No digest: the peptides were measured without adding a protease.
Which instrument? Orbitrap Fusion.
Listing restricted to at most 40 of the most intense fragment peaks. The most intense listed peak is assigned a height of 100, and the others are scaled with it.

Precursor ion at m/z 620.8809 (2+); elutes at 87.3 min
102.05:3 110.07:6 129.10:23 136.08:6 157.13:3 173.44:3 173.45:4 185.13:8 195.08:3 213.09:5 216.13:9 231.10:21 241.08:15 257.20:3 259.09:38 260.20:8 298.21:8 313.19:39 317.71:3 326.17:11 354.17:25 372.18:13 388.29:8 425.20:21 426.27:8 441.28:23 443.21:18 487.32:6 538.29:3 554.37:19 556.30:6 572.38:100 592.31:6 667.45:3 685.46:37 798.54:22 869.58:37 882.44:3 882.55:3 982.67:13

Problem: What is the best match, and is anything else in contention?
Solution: EEIAIIPSKKL, probability 0.99

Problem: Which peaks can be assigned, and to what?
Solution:
ion	m/z
a1+	102.05
internal IA-CO	157.13
internal IA	185.13
internal SK	216.13
a2+	231.10
b2-H2O+	241.08
internal KK	257.20
b2+	259.09
y2+	260.20
internal IAI	298.21
internal PSK	313.19
b3-H2O+	354.17
b3+	372.18
y3+	388.29
b4-H2O+	425.20
internal IPSK	426.27
internal PSKK	441.28
b4+	443.21
b5-H2O+	538.29
y5-H2O+	554.37
b5+	556.30
y5+	572.38
y6-H2O+	667.45
y6+	685.46
y7+	798.54
y8+	869.58
y9+	982.67